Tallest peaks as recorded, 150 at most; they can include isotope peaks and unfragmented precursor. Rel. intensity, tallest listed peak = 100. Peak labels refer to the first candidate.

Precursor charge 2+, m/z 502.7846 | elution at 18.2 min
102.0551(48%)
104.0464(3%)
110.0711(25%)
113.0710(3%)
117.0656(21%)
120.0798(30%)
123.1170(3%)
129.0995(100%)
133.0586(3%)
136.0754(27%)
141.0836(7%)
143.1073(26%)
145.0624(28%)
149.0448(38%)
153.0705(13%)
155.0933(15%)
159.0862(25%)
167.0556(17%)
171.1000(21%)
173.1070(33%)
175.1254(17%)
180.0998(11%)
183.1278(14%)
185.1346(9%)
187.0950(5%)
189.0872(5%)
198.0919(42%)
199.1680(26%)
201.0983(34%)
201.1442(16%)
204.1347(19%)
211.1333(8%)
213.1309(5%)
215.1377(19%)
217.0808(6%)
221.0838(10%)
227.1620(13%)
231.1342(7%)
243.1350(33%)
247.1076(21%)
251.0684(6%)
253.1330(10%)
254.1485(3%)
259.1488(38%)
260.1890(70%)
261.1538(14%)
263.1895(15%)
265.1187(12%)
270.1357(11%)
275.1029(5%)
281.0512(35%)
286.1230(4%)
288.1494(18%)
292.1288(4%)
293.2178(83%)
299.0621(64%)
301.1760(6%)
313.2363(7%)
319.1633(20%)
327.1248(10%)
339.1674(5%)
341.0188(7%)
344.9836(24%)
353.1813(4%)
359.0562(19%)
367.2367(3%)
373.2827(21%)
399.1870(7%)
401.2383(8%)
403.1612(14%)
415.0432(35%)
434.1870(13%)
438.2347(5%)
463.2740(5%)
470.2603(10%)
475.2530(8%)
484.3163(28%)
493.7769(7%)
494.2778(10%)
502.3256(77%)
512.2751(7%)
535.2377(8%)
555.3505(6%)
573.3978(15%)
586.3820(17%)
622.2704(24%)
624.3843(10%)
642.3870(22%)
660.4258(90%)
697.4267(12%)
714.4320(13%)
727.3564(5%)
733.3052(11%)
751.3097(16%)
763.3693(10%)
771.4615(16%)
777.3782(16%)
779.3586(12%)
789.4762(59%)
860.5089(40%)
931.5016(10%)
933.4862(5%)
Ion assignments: 660.4258 [y6+], 789.4762 [y7+], 102.0551 [imm E], 198.0919 [b3-H2O+], 860.5089 [y8+], 145.0624 [b2+], 117.0656 [a2+], 373.2827 [y3+], 771.4615 [y7-H2O+], 573.3978 [y5+], 494.2778 [parent-NH3++], 327.1248 [b4-H2O+], 493.7769 [parent-H2O++], 727.3564 [b8-H2O+]
Best candidate: GSAESSILLK
Confidence in the match: firm, 98%
Formula: C43H77N11O16
Share of listed intensity explained: 21%
Backbone bonds with an ion: 5 of 9
Stretches of unproven order: G1-S2, S6-I7, L8-K10

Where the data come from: For digestion, trypsin was used.